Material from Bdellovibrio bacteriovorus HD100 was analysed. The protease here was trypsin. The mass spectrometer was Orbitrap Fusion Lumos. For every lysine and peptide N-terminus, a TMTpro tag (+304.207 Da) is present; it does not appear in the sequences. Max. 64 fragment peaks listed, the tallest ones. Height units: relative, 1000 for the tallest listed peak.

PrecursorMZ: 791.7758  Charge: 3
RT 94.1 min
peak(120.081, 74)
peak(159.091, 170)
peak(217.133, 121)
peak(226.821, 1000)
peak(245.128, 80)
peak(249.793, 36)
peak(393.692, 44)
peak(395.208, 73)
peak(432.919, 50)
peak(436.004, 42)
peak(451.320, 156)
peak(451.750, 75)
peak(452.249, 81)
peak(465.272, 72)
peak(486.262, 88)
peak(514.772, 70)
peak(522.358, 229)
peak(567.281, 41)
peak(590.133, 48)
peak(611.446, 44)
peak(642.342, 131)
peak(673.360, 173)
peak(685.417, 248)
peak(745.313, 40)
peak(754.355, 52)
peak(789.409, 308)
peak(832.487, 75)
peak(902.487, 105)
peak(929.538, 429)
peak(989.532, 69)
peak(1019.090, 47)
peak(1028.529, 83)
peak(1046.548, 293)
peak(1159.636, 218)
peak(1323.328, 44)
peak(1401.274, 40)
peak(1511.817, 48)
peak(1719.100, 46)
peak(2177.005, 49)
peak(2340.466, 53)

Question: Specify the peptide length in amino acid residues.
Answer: The peptide is 15 residues long.

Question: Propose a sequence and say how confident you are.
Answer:
1. SSYFLSGIWVPFYAK (almost certain)

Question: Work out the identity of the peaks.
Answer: 451.320 y1, 522.358 y2, 685.417 y3, 832.487 y4, 929.538 y5, 465.272 y5 2+, 642.342 b3, 789.409 b4, 902.487 b5, 989.532 b6, 1046.548 b7, 1159.636 b8, 1028.529 b7-H2O, 217.133 PF-CO internal, 245.128 PF internal, 120.081 Imm-F, 159.091 Imm-W

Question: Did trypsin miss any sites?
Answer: Missed sites: 0.

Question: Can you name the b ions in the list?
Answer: b3, b4, b5, b6, b7 and b8.

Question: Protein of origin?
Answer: Outer membrane protein beta-barrel domain-containing protein (Bd1475, Q6MMZ4), residues 132 to 146.